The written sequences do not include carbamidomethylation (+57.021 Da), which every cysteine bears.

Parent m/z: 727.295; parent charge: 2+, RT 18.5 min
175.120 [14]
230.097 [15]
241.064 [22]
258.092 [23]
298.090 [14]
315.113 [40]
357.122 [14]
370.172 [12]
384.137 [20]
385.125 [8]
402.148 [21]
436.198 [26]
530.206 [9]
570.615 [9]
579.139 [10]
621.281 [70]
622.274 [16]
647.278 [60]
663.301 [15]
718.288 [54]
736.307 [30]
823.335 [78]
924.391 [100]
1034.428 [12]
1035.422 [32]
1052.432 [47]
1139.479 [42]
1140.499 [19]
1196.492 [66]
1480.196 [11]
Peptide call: CPGSQTSDGQTCR - 99%
Modified residues: only the fixed ones | Matched intensity: 85% | Bond coverage: 10 of 12 | Organism: Bombyx mori | Measured neutral mass: 1452.575 Da
Matched peaks: 175.120: y1, 230.097: a2, 258.092: b2, 315.113: b3, 370.172: int PGSQ, 384.137: b4-H2O, 402.148: b4, 436.198: y3, 530.206: b5, 621.281: y5, 647.278: y12^2, 718.288: b7, 736.307: y6, 823.335: y7, 924.391: y8, 1034.428: y9-H2O, 1035.422: y9-NH3, 1052.432: y9, 1139.479: y10, 1196.492: y11

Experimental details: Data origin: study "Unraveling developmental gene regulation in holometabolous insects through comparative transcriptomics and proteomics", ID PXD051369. The biological material was derived from Bombyx mori. Recorded for this sample: material: whole animal; time: pupa, day 3 post-pupation; stage: pupa. Protease used: trypsin. Mass spectrometer Orbitrap Exploris 480, fragmentation HCD.